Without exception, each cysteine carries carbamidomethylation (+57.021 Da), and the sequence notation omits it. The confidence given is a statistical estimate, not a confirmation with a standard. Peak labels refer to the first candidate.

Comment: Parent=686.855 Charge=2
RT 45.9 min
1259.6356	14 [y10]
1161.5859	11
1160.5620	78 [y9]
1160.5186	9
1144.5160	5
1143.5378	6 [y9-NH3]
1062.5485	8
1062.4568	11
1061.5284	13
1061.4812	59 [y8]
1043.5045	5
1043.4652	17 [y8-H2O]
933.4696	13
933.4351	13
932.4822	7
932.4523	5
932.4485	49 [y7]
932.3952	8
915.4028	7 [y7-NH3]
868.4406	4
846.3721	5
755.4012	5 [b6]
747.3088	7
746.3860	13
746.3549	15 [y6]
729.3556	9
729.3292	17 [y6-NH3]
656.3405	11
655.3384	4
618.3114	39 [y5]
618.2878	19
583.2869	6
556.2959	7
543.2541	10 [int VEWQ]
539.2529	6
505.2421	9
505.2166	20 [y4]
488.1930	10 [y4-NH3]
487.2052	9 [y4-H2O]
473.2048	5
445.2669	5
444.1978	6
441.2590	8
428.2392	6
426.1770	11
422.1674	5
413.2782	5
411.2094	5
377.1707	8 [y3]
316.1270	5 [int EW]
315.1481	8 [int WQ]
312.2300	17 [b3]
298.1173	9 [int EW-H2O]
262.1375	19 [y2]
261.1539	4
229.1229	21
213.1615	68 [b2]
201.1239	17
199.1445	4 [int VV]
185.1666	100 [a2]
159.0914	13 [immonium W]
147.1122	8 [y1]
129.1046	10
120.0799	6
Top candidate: LVVEWQLQDDK 0.99
PTMs: none; Calculated mass: 1371.7034 Da; Share of listed intensity explained: 65%; Backbone bonds with an ion: 10 of 10; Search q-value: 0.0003; Measured neutral mass: 1371.695 Da; Stretches of unproven order: none

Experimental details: Species in the dataset: Pan troglodytes and Pongo pygmaeus. The sample: material: seminal plasma. Cleavage enzyme: trypsin. What were the spectra measured on? Orbitrap Fusion.